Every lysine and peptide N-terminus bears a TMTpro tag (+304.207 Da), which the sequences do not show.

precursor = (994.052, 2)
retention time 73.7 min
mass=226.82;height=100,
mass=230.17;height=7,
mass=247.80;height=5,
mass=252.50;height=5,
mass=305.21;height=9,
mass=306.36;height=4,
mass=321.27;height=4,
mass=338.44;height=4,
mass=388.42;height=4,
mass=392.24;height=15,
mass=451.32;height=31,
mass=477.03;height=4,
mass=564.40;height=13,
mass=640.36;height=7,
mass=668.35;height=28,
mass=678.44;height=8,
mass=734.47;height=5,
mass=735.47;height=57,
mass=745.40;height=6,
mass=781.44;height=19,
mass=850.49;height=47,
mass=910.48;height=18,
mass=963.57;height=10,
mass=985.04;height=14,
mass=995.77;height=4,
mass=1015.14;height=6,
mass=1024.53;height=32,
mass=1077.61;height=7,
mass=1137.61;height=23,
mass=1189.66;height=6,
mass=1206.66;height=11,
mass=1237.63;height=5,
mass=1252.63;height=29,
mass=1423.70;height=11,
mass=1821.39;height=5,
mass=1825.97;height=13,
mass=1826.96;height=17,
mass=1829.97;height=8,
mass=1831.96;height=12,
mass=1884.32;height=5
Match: SFEIENLN[Deamidated]GNIK (confidence 99%)
Modifications: deamidation on N8
Formula: C76[13C]14H145N17[15N]4O28
Theoretical neutral mass: 1986.0919 Da
Explained intensity: 63%
Protein match: Putative membrane protein (yvqG, Q6MHB4)
Protein positions: 38-49
Stretches of unproven order: F2-E3
Ion assignments: 305.21 [cleaved tag] | 392.24 [b_1] | 451.32 [y_1] | 564.40 [y_2] | 640.36 [a_3] | 668.35 [b_3] | 678.44 [y_3] | 735.47 [y_4] | 781.44 [b_4] | 850.49 [y_5] | 910.48 [b_5] | 963.57 [y_6] | 985.04 [precursor-H2O^2+] | 1024.53 [b_6] | 1077.61 [y_7] | 1137.61 [b_7] | 1206.66 [y_8] | 1252.63 [b_8] | 1423.70 [b_10]

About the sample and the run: Proteins were proteolysed with trypsin. Acquired on Orbitrap Fusion Lumos.